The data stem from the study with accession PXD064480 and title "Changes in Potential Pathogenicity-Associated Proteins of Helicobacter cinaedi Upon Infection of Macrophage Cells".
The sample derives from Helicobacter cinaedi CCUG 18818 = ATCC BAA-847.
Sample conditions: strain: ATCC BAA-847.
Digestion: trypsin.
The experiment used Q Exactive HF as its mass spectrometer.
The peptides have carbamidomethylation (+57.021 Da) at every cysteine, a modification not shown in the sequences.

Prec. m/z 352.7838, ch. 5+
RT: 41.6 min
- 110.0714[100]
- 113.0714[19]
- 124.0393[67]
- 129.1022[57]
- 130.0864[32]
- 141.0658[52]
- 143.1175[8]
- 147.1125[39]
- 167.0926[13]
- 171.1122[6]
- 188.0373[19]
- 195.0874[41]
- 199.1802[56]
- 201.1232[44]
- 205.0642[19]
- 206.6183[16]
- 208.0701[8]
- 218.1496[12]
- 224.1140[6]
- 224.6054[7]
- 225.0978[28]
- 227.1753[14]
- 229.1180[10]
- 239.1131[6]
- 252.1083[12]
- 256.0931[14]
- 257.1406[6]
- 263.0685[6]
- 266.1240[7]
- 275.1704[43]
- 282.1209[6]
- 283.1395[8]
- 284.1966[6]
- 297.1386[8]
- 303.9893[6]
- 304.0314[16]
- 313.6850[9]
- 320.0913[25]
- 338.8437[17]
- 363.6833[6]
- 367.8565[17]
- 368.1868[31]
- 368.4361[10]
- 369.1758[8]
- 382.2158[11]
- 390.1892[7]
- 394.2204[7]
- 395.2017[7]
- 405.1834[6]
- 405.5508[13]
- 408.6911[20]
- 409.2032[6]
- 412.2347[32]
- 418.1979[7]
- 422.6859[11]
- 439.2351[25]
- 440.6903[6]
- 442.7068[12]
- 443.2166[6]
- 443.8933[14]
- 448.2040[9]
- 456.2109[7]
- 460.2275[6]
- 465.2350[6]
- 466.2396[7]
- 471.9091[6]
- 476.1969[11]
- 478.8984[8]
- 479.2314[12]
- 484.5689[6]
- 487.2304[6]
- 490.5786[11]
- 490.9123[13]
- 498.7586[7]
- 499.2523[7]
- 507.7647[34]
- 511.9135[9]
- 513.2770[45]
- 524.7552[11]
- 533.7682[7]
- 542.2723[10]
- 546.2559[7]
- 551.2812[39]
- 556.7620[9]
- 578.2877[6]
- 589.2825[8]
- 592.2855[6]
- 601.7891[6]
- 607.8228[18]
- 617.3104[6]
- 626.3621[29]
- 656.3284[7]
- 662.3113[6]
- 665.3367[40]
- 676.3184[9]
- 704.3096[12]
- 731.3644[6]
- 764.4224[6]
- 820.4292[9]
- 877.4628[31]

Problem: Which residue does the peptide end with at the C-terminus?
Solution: That is lysine (K).

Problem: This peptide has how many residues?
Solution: Residue count: 17.

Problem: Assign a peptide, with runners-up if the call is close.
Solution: ILGM(ox)DLSHGGHLTHGAK
How sure: confident

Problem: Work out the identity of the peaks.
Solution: {"y1": 147.1125, "y2": 218.1496, "y3": 275.1704, "y4": 412.2347, "y4^2": 206.6183, "y5": 513.2770, "y5^2": 257.1406, "y6": 626.3621, "y6^2": 313.6850, "y7^2": 382.2158, "y9": 877.4628, "y9^2": 439.2351, "y10^2": 507.7647, "y10^3": 338.8437, "y11^2": 551.2812, "y11^3": 367.8565, "y12^2": 607.8228, "y12^3": 405.5508, "y13^2": 665.3367, "y13^3": 443.8933, "y15^3": 511.9135, "b2": 227.1753, "b3": 284.1966, "b5": 546.2559, "y1-H2O": 129.1022, "y1-NH3": 130.0864, "y2-NH3": 201.1232, "y4-H2O": 394.2204, "y4-NH3": 395.2017, "y10-H2O^2": 498.7586, "y10-NH3^2": 499.2523, "y11-H2O^2": 542.2723, "y13-H2O^2": 656.3284, "a2": 199.1802, "LG-CO internal": 143.1175, "HG-CO internal": 167.0926, "LG internal": 171.1122, "HG internal": 195.0874, "GM(ox) internal": 205.0642, "SH internal": 225.0978, "DL internal": 229.1180, "TH internal": 239.1131, "HGG internal": 252.1083, "M(ox)D internal": 263.0685, "HGA internal": 266.1240, "SHG internal": 282.1209, "GM(ox)D internal": 320.0913, "imm(H)": 110.0714}

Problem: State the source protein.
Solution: Serine hydroxymethyltransferase (glyA, A0ABN0BBL3), residues 113 to 129.